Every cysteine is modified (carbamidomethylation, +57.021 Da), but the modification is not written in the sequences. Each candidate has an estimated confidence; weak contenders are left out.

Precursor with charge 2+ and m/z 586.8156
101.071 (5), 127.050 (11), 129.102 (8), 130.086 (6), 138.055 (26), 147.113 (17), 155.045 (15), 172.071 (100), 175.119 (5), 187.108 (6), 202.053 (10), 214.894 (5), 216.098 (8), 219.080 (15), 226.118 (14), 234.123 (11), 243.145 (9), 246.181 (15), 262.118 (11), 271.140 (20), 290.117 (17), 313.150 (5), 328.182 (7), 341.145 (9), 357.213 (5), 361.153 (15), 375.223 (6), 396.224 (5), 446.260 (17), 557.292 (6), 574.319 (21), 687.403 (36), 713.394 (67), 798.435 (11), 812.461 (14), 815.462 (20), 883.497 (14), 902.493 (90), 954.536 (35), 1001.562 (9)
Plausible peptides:
1) GNVSQLQAEVK 0.99
PTMs: none; Formula: C49H85N15O18; Monoisotopic mass: 1171.6197 Da; Precursor error: -2.6 ppm; Explained intensity: 60%; Bond coverage: 9 of 10; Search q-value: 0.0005; Source protein: Kinesin-like protein KIF15 (KIF15, Q9NS87); Taxon: Homo sapiens; Cleavage: one end was not made by the enzyme
Explained peaks: 101.071 = imm Q, 129.102 = y1-H2O, 130.086 = y1-NH3, 147.113 = y1, 155.045 = b2-NH3, 172.071 = b2, 187.108 = internal VS, 216.098 = internal SQ, 243.145 = a3, 246.181 = y2, 271.140 = b3, 341.145 = b4-NH3, 357.213 = y3-H2O, 375.223 = y3, 446.260 = y4, 557.292 = y5-NH3, 574.319 = y5, 687.403 = y6, 798.435 = y7-NH3, 815.462 = y7, 902.493 = y8, 1001.562 = y9

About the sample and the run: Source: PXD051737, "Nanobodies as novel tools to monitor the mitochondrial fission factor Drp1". This sample is of Homo sapiens origin. Recorded for this sample: strain: U2OS; material: cell lysate pull-down (bound fraction); extract: nanotrap immunoprecipitation. Protein digestion was performed with trypsin. The mass spectrometer was Q Exactive HF. Charge deconvolution was applied to those fragments whose charge was readable.